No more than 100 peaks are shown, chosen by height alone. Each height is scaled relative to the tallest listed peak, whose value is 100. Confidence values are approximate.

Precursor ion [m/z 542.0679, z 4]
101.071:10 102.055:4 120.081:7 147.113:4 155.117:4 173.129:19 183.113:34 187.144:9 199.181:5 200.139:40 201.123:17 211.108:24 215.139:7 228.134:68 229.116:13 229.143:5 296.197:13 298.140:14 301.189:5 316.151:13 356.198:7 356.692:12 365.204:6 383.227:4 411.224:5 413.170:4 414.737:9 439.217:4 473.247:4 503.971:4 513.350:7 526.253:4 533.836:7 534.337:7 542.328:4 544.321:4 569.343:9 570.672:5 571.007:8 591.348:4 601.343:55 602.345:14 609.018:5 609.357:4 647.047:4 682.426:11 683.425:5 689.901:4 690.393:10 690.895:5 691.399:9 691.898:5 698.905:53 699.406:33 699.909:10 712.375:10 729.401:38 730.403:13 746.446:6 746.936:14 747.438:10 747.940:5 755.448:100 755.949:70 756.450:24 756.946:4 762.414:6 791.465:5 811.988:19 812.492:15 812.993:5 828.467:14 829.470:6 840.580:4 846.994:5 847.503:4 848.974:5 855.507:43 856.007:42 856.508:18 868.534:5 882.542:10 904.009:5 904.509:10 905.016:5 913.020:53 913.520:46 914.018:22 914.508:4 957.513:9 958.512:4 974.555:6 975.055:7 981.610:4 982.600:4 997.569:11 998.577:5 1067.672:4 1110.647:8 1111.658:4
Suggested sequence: LNLDSIIGRLLEVQGSRPGK
Chance of being right: 0.99
Chemical formula: C94H165N29O29
Mass error: +4.5 ppm
Matched intensity: 82%
Bonds covered: 13 of 19
From protein: Serine/threonine-protein phosphatase PP1-alpha catalytic subunit (Ppp1ca, P62137)
Residues: 7-26
Taxon: Mus musculus
Order not shown by the fragments: L1-N2, G8-L11, S16-R17, P18-G19
Marked peaks: 101.071 (imm Q) | 102.055 (imm E) | 147.113 (y1) | 173.129 (internal SI-CO) | 183.113 (internal SI-H2O) | 200.139 (a2) | 201.123 (internal SI) | 211.108 (b2-NH3) | 228.134 (b2) | 298.140 (internal LDS-H2O) | 301.189 (y3) | 316.151 (internal LDS) | 356.198 (y7-H2O++) | 356.692 (y7-NH3++) | 365.204 (y7++) | 414.737 (y8++) | 439.217 (b4-NH3) | 503.971 (y14+++) | 526.253 (b5-NH3) | 544.321 (y5) | 570.672 (y16+++) | 571.007 (y16+++ isotope) | 601.343 (y6) | 602.345 (y6 isotope) | 609.018 (y17+++) | 609.357 (y17+++ isotope) | 689.901 (y13-H2O++) | 690.393 (y13-NH3++) | 690.895 (y13-NH3++ isotope) | 698.905 (y13++) | 699.406 (y13++ isotope) | 699.909 (y13++ 2nd isotope) | 712.375 (y7-NH3) | 729.401 (y7) | 730.403 (y7 isotope) | 746.446 (y14-H2O++) | 746.936 (y14-NH3++) | 747.438 (y14-NH3++ isotope) | 747.940 (y14-NH3++ 2nd isotope) | 755.448 (y14++) | 755.949 (y14++ isotope) | 756.450 (y14++ 2nd isotope) | 756.946 (y14++ 3rd isotope) | 811.988 (y15++) | 812.492 (y15++ isotope) | 812.993 (y15++ 2nd isotope) | 828.467 (y8) | 829.470 (y8 isotope) | 846.994 (y16-NH3++) | 847.503 (y16-NH3++ isotope) | 855.507 (y16++) | 856.007 (y16++ isotope) | 856.508 (y16++ 2nd isotope) | 904.009 (y17-H2O++) | 904.509 (y17-NH3++) | 905.016 (y17-NH3++ isotope) | 913.020 (y17++) | 913.520 (y17++ isotope) | 914.018 (y17++ 2nd isotope) | 957.513 (y9) | 958.512 (y9 isotope)

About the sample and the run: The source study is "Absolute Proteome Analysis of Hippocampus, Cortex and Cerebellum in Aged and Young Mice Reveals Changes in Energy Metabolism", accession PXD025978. Sample from Mus musculus. Sample details: strain: C57BL/10J; extract: SDS lysate, MED FASP LysC and trypsin digest. enzyme=trypsin. Which instrument and fragmentation? Q Exactive HF and HCD.